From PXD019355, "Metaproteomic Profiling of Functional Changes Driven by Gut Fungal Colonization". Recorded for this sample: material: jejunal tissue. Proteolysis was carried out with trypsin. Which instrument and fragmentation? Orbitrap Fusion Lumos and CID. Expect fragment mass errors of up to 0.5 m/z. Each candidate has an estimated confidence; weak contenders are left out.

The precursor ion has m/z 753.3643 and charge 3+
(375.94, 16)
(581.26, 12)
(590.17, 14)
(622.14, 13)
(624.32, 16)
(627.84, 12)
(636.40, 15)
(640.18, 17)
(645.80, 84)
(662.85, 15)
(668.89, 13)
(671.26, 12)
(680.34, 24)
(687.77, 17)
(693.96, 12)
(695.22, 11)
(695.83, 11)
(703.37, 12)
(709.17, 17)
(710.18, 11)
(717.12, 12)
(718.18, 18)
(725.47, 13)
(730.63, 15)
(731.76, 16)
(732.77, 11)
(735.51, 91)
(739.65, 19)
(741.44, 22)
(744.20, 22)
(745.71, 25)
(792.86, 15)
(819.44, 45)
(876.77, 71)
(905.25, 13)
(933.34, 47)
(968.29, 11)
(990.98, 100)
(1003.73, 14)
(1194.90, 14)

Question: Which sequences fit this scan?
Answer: NYDLDFTVGVEFDEHTK(+229.16)
Estimated probability: 99%

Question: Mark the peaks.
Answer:
645.80,y9++
695.22,y10++
819.44,y12++
876.77,y13++
933.34,y14++
990.98,y15++
968.29,b8
725.47,y4-H2O

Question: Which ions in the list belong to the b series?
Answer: b8.